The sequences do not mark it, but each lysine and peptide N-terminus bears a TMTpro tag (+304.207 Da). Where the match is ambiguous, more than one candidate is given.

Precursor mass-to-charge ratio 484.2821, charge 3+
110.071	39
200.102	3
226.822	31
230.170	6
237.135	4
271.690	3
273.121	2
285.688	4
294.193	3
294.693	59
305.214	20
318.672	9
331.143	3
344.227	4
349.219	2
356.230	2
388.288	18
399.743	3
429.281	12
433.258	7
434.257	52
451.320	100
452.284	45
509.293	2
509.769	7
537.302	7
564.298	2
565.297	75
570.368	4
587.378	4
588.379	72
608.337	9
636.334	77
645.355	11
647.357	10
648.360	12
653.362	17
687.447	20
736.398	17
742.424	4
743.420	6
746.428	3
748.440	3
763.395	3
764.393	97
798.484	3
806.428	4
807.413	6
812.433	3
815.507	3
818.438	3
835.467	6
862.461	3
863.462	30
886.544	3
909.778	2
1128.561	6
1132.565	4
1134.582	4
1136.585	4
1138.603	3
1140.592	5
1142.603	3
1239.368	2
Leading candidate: EMAQVHK 99%
Cleavages seen: 6 of 6 | Protein: Recombinase (Bd2271, Q6MKV6) | Position in protein: 264-270 | Measured neutral mass: 1449.824 Da | Residues whose order the peaks leave open: none
Assignments: 451.320 y1; 764.393 b4; 636.334 b3; 565.297 b2; 588.379 y2; 294.693 y2^2; 434.257 b1; 110.071 immonium H; 863.462 b5; 687.447 y3; 305.214 cleaved tag; 736.398 a4; 608.337 a3; 537.302 a2; 835.467 a5; 570.368 y2-H2O; 237.135 internal-VH; 344.227 y3^2; 886.544 y5; 815.507 y4; 798.484 y4-NH3; 200.102 internal-AQ; 399.743 y4-NH3^2; 331.143 internal-MAQ; 509.293 y6^2

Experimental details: The sample was prepared from Bdellovibrio bacteriovorus HD100. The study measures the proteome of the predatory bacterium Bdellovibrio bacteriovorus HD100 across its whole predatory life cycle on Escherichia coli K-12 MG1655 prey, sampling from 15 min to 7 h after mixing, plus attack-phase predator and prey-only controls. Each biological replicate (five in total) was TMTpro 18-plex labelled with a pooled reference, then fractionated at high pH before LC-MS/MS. Recorded for this sample: strain: HD100 and K-12 MG1655; material: cell pellet; genotype: wild type; medium: Ca/HEPES buffer. The proteins underwent trypsin digestion. Instrument | Orbitrap Fusion Lumos.